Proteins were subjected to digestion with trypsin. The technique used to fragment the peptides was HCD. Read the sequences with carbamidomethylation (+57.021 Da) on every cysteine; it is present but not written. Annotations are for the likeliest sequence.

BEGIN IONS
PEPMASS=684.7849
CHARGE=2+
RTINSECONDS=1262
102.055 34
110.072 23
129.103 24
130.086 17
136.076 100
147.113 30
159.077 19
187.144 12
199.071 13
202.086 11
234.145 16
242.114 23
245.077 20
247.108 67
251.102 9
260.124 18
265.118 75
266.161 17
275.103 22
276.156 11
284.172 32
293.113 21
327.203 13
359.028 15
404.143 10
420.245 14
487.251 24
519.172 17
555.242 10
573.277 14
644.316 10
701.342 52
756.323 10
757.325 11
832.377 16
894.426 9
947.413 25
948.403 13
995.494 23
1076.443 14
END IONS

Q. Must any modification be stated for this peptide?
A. No modification to report.

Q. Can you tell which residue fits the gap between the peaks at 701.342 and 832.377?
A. Taking the difference yields 131.035, in agreement with methionine (M), residue mass 131.040.

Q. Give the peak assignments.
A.
y1 +K 147.11
y2 +H 284.17
y5 +SAM 573.28
y6 +A 644.32
y7 +G 701.34
y8 +M 832.38
y9 +D 947.41
y10 +E 1076.44
b2 +EY 293.11
y1-H2O 129.10
y1-NH3 130.09
y2-H2O 266.16
b2-H2O 275.10
b3-H2O 404.14
b4-H2O 519.17
a1 102.06
a2 265.12
internal AS 159.08
internal ED 245.08
imm. H 110.07
imm. Y 136.08

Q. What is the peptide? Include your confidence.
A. EYEDMGASAMHK
Est. probability: 99%

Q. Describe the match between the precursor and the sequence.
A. The theoretical m/z is 684.7816, which gives an error of +4.9 ppm.

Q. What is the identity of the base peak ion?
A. For m/z 136.076, the assignment is imm. Y: the immonium ion of tyrosine.

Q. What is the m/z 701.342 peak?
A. m/z 701.342 is labelled y7, which refers to the last 7 residues (GASAMHK), charge 1+.